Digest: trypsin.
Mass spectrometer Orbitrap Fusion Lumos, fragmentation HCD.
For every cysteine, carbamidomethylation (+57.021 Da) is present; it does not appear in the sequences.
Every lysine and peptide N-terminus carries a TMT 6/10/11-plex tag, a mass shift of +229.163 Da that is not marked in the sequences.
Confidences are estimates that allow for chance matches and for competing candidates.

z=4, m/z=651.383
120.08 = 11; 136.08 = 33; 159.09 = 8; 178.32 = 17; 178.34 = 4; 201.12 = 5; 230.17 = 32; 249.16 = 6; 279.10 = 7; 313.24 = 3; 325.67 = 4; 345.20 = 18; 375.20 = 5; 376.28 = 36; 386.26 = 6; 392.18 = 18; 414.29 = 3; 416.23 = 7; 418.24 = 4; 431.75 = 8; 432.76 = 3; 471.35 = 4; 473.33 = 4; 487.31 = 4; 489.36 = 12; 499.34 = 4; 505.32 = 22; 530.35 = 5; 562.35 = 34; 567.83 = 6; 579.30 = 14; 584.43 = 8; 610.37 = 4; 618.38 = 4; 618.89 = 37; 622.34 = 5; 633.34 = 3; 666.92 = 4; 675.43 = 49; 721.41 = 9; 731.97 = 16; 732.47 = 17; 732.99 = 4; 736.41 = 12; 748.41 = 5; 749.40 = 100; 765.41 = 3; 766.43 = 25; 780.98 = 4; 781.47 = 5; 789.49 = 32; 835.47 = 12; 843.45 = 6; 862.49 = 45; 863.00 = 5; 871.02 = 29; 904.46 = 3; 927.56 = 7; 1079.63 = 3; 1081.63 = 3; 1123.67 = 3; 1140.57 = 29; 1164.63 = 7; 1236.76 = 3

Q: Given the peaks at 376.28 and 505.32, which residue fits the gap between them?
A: Delta = 129.04; match: glutamate (E) (residue mass 129.04).

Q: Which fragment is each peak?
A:
120.08  Imm-F
136.08  Imm-Y
230.17  tag ion
279.10  int(YD)
345.20  b1
375.20  y4-NH3²⁺
376.28  y1
392.18  int(LYD)
416.23  b2
471.35  int(LK)
487.31  y2-H2O
505.32  y2
562.35  y5²⁺
579.30  b3
584.43  int(ILK)
610.37  y6-NH3²⁺
618.89  y6²⁺
666.92  y7-NH3²⁺
675.43  y7²⁺
721.41  a5
731.97  y8²⁺
732.47  y8²⁺ 13C
749.40  b5
766.43  y4
789.49  y9²⁺
862.49  b6
871.02  y10²⁺
927.56  y11²⁺
1140.57  b8
1236.76  y6

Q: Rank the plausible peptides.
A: N(deam)AYAVLYDIILKNFEK [confident]

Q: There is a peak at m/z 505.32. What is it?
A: At m/z 505.32 the ion is y2, which denotes the last 2 residues (EK), charge 1+.

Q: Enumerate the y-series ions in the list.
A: y1, y2, y4, y5, y6, y7, y8, y9, y10 and y11.

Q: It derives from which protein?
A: Proteasome activator complex subunit 1 (PSME1, Q06323), residues 221 to 236.

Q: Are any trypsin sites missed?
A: No cut occurred after K12, so the count is 1.